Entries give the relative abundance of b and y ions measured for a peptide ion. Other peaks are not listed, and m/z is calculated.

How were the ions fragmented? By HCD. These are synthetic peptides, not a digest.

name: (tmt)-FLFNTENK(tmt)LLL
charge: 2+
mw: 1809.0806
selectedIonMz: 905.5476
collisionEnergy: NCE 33
productMz: [840.000, 783.458, 726.916, 377.239, 490.323, 637.391, 1320.772, 829.571, 1173.704, 751.434, 1433.857, 981.524, 1059.661, 958.613, 715.528, 852.482, 1095.567]
ab: [1000, 900, 540, 480, 410, 220, 160, 150, 140, 130, 120, 90, 80, 70, 60, 60, 40]
assignment: ["b10++", "b9++", "b8++", "b1", "b2", "b3", "y9", "y5", "y8", "b4", "y10", "b6", "y7", "y6", "y4", "b5", "b7"]

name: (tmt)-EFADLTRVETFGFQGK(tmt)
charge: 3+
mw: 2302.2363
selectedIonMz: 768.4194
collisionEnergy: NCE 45
productMz: [692.345, 359.213, 433.297, 805.429, 506.281, 376.276, 577.318, 765.446, 561.356, 806.456, 906.477, 912.514, 708.424, 1013.562, 507.285, 531.793, 798.417, 1142.604, 1241.673, 645.848, 1062.578, 696.372, 973.023]
ab: [1000, 450, 350, 260, 240, 190, 180, 160, 140, 140, 120, 90, 70, 60, 50, 40, 30, 30, 30, 20, 20, 10, 10]
assignment: ["b4", "b1", "y2", "b5", "b2", "y1", "b3", "y5", "y3", "y12++", "b6", "y6", "y4", "y7", "y7++", "b7++", "b12++", "y8", "y9", "b9++", "b7", "b10++", "y15++"]

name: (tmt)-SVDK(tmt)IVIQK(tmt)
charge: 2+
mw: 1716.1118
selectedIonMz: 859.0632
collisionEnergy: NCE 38
productMz: [376.276, 593.918, 531.298, 504.334, 1001.640, 1100.708, 888.555, 317.202, 617.418, 1213.792, 716.487, 550.858, 1186.829, 829.571, 1341.851, 416.271, 700.966]
ab: [1000, 770, 730, 580, 480, 470, 430, 400, 390, 260, 250, 240, 220, 190, 150, 120, 120]
assignment: ["y1", "y6++", "b3", "y2", "b5", "b6", "b4", "b1", "y3", "b7", "y4", "b6++", "y6", "y5", "b8", "b2", "y8++"]

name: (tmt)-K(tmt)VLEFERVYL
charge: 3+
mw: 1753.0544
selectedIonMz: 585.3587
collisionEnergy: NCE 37
productMz: [464.815, 602.871, 343.752, 538.349, 294.218, 400.294, 295.165, 550.335, 826.446, 1068.572, 955.488, 1167.641, 132.102, 679.377, 587.428]
ab: [1000, 837, 651, 604, 558, 558, 372, 302, 302, 302, 279, 209, 186, 93, 70]
assignment: ["b4++", "b6++", "b2++", "b5++", "b1++", "b3++", "y2", "y4", "y6", "y8", "y7", "y9", "y1", "y5", "b1"]

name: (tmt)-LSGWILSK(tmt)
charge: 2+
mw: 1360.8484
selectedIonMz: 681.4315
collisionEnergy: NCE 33
productMz: [343.254, 576.392, 1019.609, 463.308, 673.387, 689.476, 786.471, 376.276, 430.286, 899.555, 932.577, 487.308, 875.555, 986.587]
ab: [1000, 870, 730, 660, 640, 620, 590, 420, 420, 380, 310, 290, 170, 140]
assignment: ["b1", "y3", "y7", "y2", "b4", "y4", "b5", "y1", "b2", "b6", "y6", "b3", "y5", "b7"]

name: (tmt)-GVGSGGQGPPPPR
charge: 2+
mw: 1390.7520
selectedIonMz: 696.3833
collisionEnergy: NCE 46
productMz: [829.437, 287.192, 772.415, 644.357, 563.330, 587.335, 386.260, 530.314, 175.119, 443.282, 466.277, 369.224, 1006.506, 620.352, 272.172, 862.453, 949.485, 1105.575, 805.432, 926.489, 748.410]
ab: [1000, 380, 330, 280, 250, 190, 170, 170, 160, 150, 150, 120, 120, 110, 100, 50, 50, 50, 40, 30, 10]
assignment: ["b8", "b1", "b7", "b6", "y5", "b5", "b2", "b4", "y1", "b3", "y4", "y3", "y11", "y6", "y2", "y9", "y10", "y12", "y8", "b9", "y7"]

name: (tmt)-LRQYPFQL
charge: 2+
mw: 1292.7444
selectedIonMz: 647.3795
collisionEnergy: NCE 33
productMz: [581.832, 517.803, 444.269, 395.742, 504.282, 260.160, 790.477, 1034.599, 499.355, 132.102, 343.254, 627.414, 667.345, 407.229]
ab: [1000, 357, 286, 179, 179, 143, 143, 125, 54, 36, 36, 36, 36, 18]
assignment: ["b7++", "b6++", "b5++", "b4++", "y4", "y2", "b4", "b6", "b2", "y1", "b1", "b3", "y5", "y3"]

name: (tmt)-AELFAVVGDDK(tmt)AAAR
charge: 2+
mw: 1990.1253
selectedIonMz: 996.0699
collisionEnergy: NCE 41
productMz: [430.250, 745.488, 543.334, 301.207, 860.515, 690.402, 761.440, 175.119, 388.230, 1131.632, 317.193, 1032.564, 246.156, 959.576, 975.542, 1230.700, 1301.737, 1448.806, 802.458, 1246.652, 1561.890, 909.014]
ab: [1000, 460, 450, 380, 370, 350, 310, 200, 80, 80, 50, 50, 40, 40, 40, 40, 30, 30, 20, 20, 20, 10]
assignment: ["b2", "y5", "b3", "b1", "y6", "b4", "b5", "y1", "y4", "y9", "y3", "y8", "y2", "b7", "y7", "y10", "y11", "y12", "b11++", "b10", "y13", "b14++"]

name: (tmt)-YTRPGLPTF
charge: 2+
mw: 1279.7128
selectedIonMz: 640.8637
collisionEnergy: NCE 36
productMz: [787.446, 364.187, 267.134, 888.494, 631.345, 393.234, 459.274, 558.324, 917.541, 402.732, 494.281, 507.800, 650.382, 166.086, 804.457, 394.227, 477.271, 374.221]
ab: [1000, 550, 260, 200, 190, 170, 160, 150, 150, 130, 110, 110, 90, 70, 70, 60, 40, 10]
assignment: ["y7", "y3", "y2", "y8", "y6", "b1", "b6++", "b8++", "b6", "b5++", "b2", "b7++", "b3", "y1", "b5", "y7++", "y4", "b4++"]

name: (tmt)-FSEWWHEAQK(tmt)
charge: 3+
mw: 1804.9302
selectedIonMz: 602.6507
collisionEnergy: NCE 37
productMz: [779.393, 593.313, 575.371, 704.414, 965.472, 376.276, 504.334, 841.473, 421.240, 551.769, 616.290, 377.239, 464.271, 1027.552, 651.809, 1102.531, 514.280, 715.838, 1231.573]
ab: [1000, 910, 890, 870, 600, 500, 330, 310, 300, 170, 170, 110, 80, 50, 40, 30, 20, 20, 20]
assignment: ["b4", "b3", "y3", "y4", "b5", "y1", "y2", "y5", "y5++", "b6++", "b7++", "b1", "b2", "y6", "b8++", "b6", "y6++", "b9++", "b7"]

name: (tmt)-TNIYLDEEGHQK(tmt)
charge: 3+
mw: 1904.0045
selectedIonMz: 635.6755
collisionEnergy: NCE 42
productMz: [558.345, 504.334, 445.261, 376.276, 721.408, 949.519, 321.200, 331.218, 698.415, 641.393, 834.492, 349.711, 1078.562, 827.457, 1071.527, 1207.604, 1264.626, 414.232, 956.500, 1184.611, 478.754, 536.267, 592.809]
ab: [1000, 970, 940, 870, 470, 270, 230, 210, 170, 110, 100, 80, 70, 40, 40, 30, 30, 20, 20, 20, 10, 10, 10]
assignment: ["b3", "y2", "b2", "y1", "b4", "b6", "y3++", "b1", "y4", "y3", "b5", "y4++", "b7", "y5", "y7", "b8", "b9", "y5++", "y6", "y8", "y6++", "y7++", "y8++"]

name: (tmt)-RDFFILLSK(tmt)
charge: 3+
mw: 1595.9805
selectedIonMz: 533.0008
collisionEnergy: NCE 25
productMz: [511.305, 463.308, 567.847, 576.392, 454.763, 689.476, 251.153, 376.276, 611.363, 398.221, 908.519, 1021.603, 288.700, 1096.697, 324.687, 795.435]
ab: [1000, 880, 820, 620, 410, 250, 210, 190, 170, 140, 140, 120, 80, 60, 40, 40]
assignment: ["b6++", "y2", "b7++", "y3", "b5++", "y4", "b2++", "y1", "b8++", "b4++", "b5", "b6", "y3++", "y7", "b3++", "b4"]

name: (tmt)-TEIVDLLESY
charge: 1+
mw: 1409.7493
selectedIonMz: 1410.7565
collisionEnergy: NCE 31
productMz: [787.440, 900.524, 1013.608, 1142.651, 573.345, 460.260, 672.413, 1229.683, 331.218]
ab: [1000, 530, 360, 300, 290, 240, 230, 100, 40]
assignment: ["b5", "b6", "b7", "b8", "b3", "b2", "b4", "b9", "b1"]